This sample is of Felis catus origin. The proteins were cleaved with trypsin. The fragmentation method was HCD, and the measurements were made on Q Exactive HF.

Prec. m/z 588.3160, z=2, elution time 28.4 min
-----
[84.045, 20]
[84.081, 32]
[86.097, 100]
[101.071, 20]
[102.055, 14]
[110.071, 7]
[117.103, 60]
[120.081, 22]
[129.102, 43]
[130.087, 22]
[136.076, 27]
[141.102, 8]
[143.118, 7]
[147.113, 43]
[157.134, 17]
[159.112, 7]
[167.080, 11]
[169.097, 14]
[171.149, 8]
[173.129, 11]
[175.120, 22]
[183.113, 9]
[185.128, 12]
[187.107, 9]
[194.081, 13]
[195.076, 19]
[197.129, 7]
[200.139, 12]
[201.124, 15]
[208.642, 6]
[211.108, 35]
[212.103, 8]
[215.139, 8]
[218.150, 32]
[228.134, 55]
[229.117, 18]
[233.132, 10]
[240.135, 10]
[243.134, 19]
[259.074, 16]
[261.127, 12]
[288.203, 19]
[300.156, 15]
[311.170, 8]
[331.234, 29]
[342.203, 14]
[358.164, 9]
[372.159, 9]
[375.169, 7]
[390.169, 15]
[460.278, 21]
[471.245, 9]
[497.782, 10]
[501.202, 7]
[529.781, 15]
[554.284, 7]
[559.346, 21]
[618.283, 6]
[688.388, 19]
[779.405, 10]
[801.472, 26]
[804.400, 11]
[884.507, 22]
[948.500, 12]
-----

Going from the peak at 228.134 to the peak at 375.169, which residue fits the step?
Gap of 147.035 observed, consistent with residue mass 147.035 for methionine (M) with oxidation.

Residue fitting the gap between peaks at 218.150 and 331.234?
Measured gap 113.084 versus residue mass 113.084: a match to leucine or isoleucine (L/I).

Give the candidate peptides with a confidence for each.
VQM[+15.9949]LEVELAK [99%]

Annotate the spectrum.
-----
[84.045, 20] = immonium E-18
[84.081, 32] = immonium K-17
[86.097, 100] = immonium L/I
[101.071, 20] = immonium Q
[102.055, 14] = immonium E
[110.071, 7] = ?
[117.103, 60] = ?
[120.081, 22] = ?
[129.102, 43] = y1-18
[130.087, 22] = y1-17
[136.076, 27] = ?
[141.102, 8] = ?
[143.118, 7] = ?
[147.113, 43] = y1
[157.134, 17] = ?
[159.112, 7] = ?
[167.080, 11] = ?
[169.097, 14] = ?
[171.149, 8] = ?
[173.129, 11] = ?
[175.120, 22] = ?
[183.113, 9] = ?
[185.128, 12] = ?
[187.107, 9] = ?
[194.081, 13] = ?
[195.076, 19] = ?
[197.129, 7] = ?
[200.139, 12] = a2
[201.124, 15] = y2-17
[208.642, 6] = ?
[211.108, 35] = b2-17
[212.103, 8] = ?
[215.139, 8] = ?
[218.150, 32] = y2
[228.134, 55] = b2
[229.117, 18] = ?
[233.132, 10] = ?
[240.135, 10] = ?
[243.134, 19] = ?
[259.074, 16] = ?
[261.127, 12] = ?
[288.203, 19] = ?
[300.156, 15] = ?
[311.170, 8] = b3-64
[331.234, 29] = y3
[342.203, 14] = LEV internal
[358.164, 9] = EVE internal
[372.159, 9] = M[+15.9949]LE-18 internal
[375.169, 7] = b3
[390.169, 15] = M[+15.9949]LE internal
[460.278, 21] = y4
[471.245, 9] = LEVE internal
[497.782, 10] = ?
[501.202, 7] = ?
[529.781, 15] = y9-18^2
[554.284, 7] = ?
[559.346, 21] = y5
[618.283, 6] = ?
[688.388, 19] = y6
[779.405, 10] = ?
[801.472, 26] = y7
[804.400, 11] = ?
[884.507, 22] = y8-64
[948.500, 12] = y8
-----